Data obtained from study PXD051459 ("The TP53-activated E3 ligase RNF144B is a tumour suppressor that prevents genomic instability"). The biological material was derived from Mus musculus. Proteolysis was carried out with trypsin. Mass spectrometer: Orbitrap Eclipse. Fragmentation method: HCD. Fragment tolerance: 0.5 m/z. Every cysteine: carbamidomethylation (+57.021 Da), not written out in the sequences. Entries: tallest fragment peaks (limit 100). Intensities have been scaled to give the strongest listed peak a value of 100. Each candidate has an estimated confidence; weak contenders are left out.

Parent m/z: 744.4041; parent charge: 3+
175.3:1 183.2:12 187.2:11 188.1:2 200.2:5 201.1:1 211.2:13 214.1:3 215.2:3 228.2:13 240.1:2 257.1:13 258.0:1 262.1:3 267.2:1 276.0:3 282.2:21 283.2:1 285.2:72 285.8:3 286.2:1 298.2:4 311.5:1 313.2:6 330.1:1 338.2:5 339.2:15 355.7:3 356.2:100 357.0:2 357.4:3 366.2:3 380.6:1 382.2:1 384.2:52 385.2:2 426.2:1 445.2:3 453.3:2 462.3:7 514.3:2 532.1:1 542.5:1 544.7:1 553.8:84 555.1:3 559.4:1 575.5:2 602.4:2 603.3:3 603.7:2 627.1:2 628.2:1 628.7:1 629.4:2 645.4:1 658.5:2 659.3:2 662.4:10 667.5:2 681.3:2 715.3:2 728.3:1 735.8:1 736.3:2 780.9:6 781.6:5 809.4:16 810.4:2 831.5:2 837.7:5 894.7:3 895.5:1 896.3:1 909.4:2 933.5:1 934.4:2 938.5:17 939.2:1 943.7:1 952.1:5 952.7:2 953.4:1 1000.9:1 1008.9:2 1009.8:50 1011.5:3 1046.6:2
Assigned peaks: y19²⁺ at 1009.8; b2 at 214.1; b3 at 285.2; b4 at 356.2; b9²⁺ at 445.2; b4-NH3 at 339.2; a3 at 257.1; y17²⁺ or b19-H2O²⁺ at 938.5
Putative peptide: RGAASAEVFLAAGYGVLFLYR
Posterior probability: 0.80
Next best: another sequence or form (0.20)
Precursor neutral mass: 2230.190 Da